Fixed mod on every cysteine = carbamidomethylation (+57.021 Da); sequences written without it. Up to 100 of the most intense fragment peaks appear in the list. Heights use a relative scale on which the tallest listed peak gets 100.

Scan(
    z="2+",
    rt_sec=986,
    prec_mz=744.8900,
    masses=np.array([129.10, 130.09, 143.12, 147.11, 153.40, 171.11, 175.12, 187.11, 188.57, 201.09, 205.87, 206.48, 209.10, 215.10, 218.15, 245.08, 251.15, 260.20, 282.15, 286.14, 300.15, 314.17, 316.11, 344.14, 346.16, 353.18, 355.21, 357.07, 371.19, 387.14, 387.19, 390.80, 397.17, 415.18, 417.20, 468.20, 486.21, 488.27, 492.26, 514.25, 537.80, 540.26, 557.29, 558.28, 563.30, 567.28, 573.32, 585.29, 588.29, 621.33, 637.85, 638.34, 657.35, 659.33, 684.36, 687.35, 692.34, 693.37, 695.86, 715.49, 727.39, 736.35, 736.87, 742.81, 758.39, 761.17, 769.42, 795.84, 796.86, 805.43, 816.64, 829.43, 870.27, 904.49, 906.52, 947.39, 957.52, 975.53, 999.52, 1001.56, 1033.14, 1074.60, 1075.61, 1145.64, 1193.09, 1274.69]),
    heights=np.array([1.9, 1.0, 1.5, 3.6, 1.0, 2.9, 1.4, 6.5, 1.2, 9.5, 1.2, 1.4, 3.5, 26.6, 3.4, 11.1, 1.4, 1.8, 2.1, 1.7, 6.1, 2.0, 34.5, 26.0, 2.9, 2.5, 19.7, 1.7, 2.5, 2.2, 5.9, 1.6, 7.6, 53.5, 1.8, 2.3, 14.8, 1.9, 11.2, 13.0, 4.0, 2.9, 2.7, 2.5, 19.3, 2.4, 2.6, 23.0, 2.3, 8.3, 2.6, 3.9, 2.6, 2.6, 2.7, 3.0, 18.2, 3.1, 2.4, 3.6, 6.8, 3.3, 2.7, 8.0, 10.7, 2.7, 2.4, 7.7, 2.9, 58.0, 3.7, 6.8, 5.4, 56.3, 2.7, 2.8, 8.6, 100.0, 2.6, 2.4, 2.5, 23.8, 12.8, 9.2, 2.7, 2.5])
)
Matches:
#1 VDEAVAVLQ(deam)AHHAK: secure
Modifications: deamidation on Q9 | Chemical formula: C65H105N19O21 | Theoretical neutral mass: 1487.7732 Da | Precursor error: -5.2 ppm | Intensity explained: 78% | Cleavages seen: 12 of 13 | Protein match: Polyadenylate-binding protein 4 (PABPC4, Q13310) | Protein's organism: Homo sapiens | Stretches of unproven order: V1-D2
Labelled peaks: 147.11 (y1), 218.15 (y2), 355.21 (y3), 492.26 (y4), 563.30 (y5), 692.34 (y6), 805.43 (y7), 904.49 (y8), 975.53 (y9), 488.27 (y9++), 1074.60 (y10), 537.80 (y10++), 1145.64 (y11), 573.32 (y11++), 1274.69 (y12), 637.85 (y12++), 215.10 (b2), 344.14 (b3), 415.18 (b4), 514.25 (b5), 585.29 (b6), 684.36 (b7), 129.10 (y1-H2O), 130.09 (y1-NH3), 397.17 (b4-H2O), 567.28 (b6-H2O), 187.11 (a2), 387.19 (a4), 557.29 (a6), 143.12 (int AV-CO), 171.11 (int AV), 201.09 (int EA), 209.10 (int AH), 245.08 (int DE), 282.15 (int EAV-H2O), 300.15 (int EAV), 314.17 (int LQ(deam)A), 316.11 (int DEA), 346.16 (int AHH), 371.19 (int EAVA), 417.20 (int AHHA), 638.34 (y12++ isotope)

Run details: Source species: Homo sapiens. The sample: run type: fraction series; strain: HEK293; material: cells; fraction: 16. The peptides result from digestion with trypsin. Dissociation method: HCD.